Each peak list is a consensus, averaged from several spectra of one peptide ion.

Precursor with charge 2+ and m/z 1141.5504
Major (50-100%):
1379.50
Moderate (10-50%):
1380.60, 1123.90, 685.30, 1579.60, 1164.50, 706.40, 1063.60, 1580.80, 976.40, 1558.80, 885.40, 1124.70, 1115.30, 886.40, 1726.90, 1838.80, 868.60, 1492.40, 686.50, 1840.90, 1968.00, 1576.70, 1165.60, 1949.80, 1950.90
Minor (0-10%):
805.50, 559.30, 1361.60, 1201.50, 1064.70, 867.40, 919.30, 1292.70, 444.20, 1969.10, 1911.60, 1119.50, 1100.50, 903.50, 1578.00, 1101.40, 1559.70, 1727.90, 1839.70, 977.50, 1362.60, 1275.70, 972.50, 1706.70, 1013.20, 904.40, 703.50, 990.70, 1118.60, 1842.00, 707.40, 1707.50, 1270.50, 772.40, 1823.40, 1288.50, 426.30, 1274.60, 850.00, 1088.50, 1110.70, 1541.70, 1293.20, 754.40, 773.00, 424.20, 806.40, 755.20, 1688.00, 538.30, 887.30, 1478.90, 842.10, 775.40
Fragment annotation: 424.20 b4-H2O, 426.30 y4-H2O, 444.20 y4, 538.30 b5-H2O, 559.30 y5, 685.30 b6-H2O, 703.50 b6, 706.40 y6, 707.40 y6 isotope, 772.40 b7-H2O, 805.50 y7, 806.40 y7 isotope, 885.40 b8-H2O, 903.50 b8, 904.40 b8 isotope, 919.30 y8, 972.50 b9-H2O, 976.40 y9, 977.50 y9 isotope, 1013.20 y19++, 1063.60 y10, 1064.70 y10 isotope, 1100.50 b10-H2O, 1118.60 b10, 1164.50 y11, 1165.60 y11 isotope, 1201.50 b11-H2O, 1274.60 y12-H2O, 1288.50 b12-H2O, 1292.70 y12, 1361.60 y13-H2O, 1379.50 y13, 1380.60 y13 isotope, 1492.40 y14, 1558.80 b15-H2O, 1576.70 b15, 1579.60 y15, 1706.70 b16-NH3, 1707.50 b16-NH3 isotope, 1726.90 y16, 1727.90 y16 isotope, 1838.80 b17, 1839.70 b17 isotope, 1840.90 y17, 1842.00 y17 isotope, 1911.60 y18, 1949.80 b18-H2O, 1968.00 b18, 1969.10 b18 isotope
Candidate: EQIANFSISQTSGNVFDEPAK (0.99)
Modified residues: none
Bond coverage: 17 of 20
Protein match: Lon protease homolog, mitochondrial (pim1, Q09769)
Position in protein: 365-385
Protein's organism: Schizosaccharomyces pombe
Stretches of unproven order: E1-Q2, P19-K21

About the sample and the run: The material is from Schizosaccharomyces pombe. Fragmentation | CID. Fragments were measured at unit resolution, so match them within 0.5 m/z.